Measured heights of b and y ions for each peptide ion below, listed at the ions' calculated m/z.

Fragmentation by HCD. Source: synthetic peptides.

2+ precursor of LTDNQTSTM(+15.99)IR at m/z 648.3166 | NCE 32
175.119 | 20 <y_1+>
215.139 | 35 <b_2+>
288.203 | 15 <y_2+>
330.166 | 7 <b_3+>
362.687 | 1 <y_6++>
426.716 | 2 <y_7++>
435.238 | 11 <y_3+>
444.209 | 17 <b_4+>
483.737 | 2 <y_8++>
536.286 | 25 <y_4+>
541.251 | 1 <y_9++>
572.267 | 10 <b_5+>
591.775 | 3 <y_10++>
623.318 | 71 <y_5+>
673.315 | 1 <b_6+>
724.366 | 100 <y_6+>
852.424 | 26 <y_7+>
966.467 | 19 <y_8+>
1081.494 | 33 <y_9+>
1182.542 | 7 <y_10+>

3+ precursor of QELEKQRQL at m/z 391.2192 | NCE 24
132.102 | 7 <y_1+>
258.108 | 3 <b_2+>
260.160 | 2 <y_2+>
272.664 | 3 <y_4++>
336.711 | 35 <y_5++>
371.193 | 1 <b_3+>
401.233 | 51 <y_6++>
416.262 | 16 <y_3+>
456.749 | 5 <b_7++>
457.775 | 100 <y_7++>
520.778 | 15 <b_8++>
522.296 | 25 <y_8++>
544.320 | 29 <y_4+>
628.330 | 2 <b_5+>
672.415 | 11 <y_5+>
801.458 | 5 <y_6+>

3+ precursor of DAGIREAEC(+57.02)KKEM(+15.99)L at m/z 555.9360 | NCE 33
132.102 | 14 <y_1+>
187.071 | 58 <b_2+>
244.093 | 15 <b_3+>
279.137 | 11 <y_2+>
321.664 | 2 <b_6++>
332.689 | 2 <y_5++>
357.177 | 5 <b_4+>
357.182 | 5 <b_7++>
408.180 | 3 <y_3+>
412.704 | 41 <y_6++>
421.704 | 4 <b_8++>
477.225 | 4 <y_7++>
512.744 | 13 <y_8++>
536.275 | 20 <y_4+>
577.265 | 2 <y_9++>
629.814 | 10 <b_11++>
642.321 | 17 <b_6+>
655.316 | 15 <y_10++>
664.370 | 12 <y_5+>
694.335 | 13 <b_12++>
711.858 | 8 <y_11++>
713.358 | 15 <b_7+>
740.368 | 100 <y_12++>
767.853 | 10 <b_13++>
775.887 | 7 <y_13++>
824.400 | 10 <y_6+>
842.400 | 28 <b_8+>
953.443 | 2 <y_7+>
1002.431 | 4 <b_9+>
1130.526 | 2 <b_10+>

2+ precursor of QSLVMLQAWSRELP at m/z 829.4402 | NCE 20
116.071 | 8 <y_1+>
229.155 | 13 <y_2+>
329.182 | 5 <b_3+>
428.250 | 5 <b_4+>
601.330 | 6 <y_5+>
650.845 | 7 <b_11++>
672.375 | 6 <b_6+>
715.366 | 100 <b_12++>
771.909 | 38 <b_13++>
787.410 | 6 <y_6+>
858.447 | 6 <y_7+>
1099.589 | 6 <y_9+>
1300.683 | 4 <b_11+>
1329.698 | 5 <y_11+>
1429.726 | 6 <b_12+>
1542.810 | 6 <b_13+>

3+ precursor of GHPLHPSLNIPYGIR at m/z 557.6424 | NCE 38
175.119 | 39 <y_1+>
195.088 | 93 <b_2+>
288.203 | 4 <y_2+>
303.174 | 13 <y_5++>
345.224 | 11 <y_3+>
363.688 | 6 <b_7++>
405.224 | 10 <b_4+>
477.251 | 7 <b_9++>
508.288 | 19 <y_4+>
542.283 | 21 <b_5+>
605.341 | 100 <y_5+>
718.425 | 8 <y_6+>
832.468 | 16 <y_7+>
945.552 | 11 <y_8+>
953.495 | 8 <b_9+>
1032.584 | 10 <y_9+>
1129.636 | 37 <y_10+>

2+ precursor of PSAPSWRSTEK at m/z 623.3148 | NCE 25
147.113 | 18 <y_1+>
185.092 | 6 <b_2+>
256.129 | 44 <b_3+>
276.155 | 5 <y_2+>
495.754 | 42 <y_8++>
531.272 | 71 <y_9++>
550.262 | 25 <b_10++>
574.788 | 35 <y_10++>
990.500 | 100 <y_8+>
1061.537 | 14 <y_9+>
1099.517 | 15 <b_10+>
1148.569 | 17 <y_10+>

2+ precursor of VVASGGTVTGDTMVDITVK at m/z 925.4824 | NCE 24
147.113 | 10 <y_1+>
199.144 | 24 <b_2+>
246.181 | 6 <y_2+>
270.181 | 10 <b_3+>
347.229 | 19 <y_3+>
357.213 | 11 <b_4+>
414.235 | 5 <b_5+>
460.313 | 12 <y_4+>
471.256 | 5 <b_6+>
572.304 | 10 <b_7+>
575.340 | 16 <y_5+>
671.372 | 21 <b_8+>
674.408 | 4 <y_6+>
772.420 | 9 <b_9+>
790.895 | 15 <y_16++>
826.414 | 27 <y_17++>
906.496 | 10 <y_8+>
944.468 | 5 <b_11+>
1021.523 | 7 <y_9+>
1078.545 | 54 <y_10+>
1179.593 | 100 <y_11+>
1278.661 | 31 <y_12+>
1379.709 | 12 <y_13+>
1390.652 | 4 <b_15+>
1436.730 | 17 <y_14+>
1493.752 | 20 <y_15+>
1580.784 | 12 <y_16+>
1651.821 | 6 <y_17+>